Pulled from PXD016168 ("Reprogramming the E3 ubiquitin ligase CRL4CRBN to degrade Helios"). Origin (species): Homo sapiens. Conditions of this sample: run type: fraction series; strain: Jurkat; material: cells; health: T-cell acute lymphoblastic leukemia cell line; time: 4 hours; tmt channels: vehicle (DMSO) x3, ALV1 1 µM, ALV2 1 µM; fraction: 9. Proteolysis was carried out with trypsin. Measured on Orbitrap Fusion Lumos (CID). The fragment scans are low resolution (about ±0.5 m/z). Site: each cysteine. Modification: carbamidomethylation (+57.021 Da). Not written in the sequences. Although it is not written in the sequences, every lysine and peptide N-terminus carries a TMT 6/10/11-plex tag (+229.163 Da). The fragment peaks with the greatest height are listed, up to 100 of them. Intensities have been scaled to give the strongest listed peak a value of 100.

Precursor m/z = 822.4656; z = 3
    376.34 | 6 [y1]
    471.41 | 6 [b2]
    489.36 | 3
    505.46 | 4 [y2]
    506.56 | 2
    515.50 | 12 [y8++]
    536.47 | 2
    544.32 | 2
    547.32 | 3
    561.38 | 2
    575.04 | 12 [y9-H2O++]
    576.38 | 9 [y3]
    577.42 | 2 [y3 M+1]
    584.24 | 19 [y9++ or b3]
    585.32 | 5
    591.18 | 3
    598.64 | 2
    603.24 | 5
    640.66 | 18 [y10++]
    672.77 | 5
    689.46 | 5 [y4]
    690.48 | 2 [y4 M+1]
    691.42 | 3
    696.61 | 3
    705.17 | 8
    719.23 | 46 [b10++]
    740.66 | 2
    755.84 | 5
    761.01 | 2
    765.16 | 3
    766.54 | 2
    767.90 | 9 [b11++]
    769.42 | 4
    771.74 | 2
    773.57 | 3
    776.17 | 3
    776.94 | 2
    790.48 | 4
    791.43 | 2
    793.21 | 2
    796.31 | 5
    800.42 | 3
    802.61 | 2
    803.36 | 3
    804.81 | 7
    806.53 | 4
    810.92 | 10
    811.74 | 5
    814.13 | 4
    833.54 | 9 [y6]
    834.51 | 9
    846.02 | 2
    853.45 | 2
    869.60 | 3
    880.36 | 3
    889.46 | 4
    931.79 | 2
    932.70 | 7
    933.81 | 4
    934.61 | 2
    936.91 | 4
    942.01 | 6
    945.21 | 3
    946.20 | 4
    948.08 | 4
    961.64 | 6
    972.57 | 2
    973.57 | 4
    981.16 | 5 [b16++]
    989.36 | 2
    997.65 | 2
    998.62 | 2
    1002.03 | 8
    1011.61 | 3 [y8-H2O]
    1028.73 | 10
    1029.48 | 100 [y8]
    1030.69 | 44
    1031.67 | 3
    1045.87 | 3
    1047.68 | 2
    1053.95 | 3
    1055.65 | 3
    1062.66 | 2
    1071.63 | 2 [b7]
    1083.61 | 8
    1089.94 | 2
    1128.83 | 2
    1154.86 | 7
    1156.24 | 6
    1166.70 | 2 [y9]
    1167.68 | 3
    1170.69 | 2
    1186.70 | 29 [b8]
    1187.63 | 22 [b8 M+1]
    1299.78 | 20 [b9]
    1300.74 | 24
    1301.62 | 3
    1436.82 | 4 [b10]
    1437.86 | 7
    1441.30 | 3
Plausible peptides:
1. LQLPENFDIHPVGSLAEK: secure
Molecular formula: C107[13C]8H183N25[15N]2O32
Calculated mass: 2464.3732 Da
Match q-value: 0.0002
Source protein: Ankyrin repeat and SOCS box protein 6 (ASB6, Q9NWX5)
Residues: 340-357
Protein's organism: Homo sapiens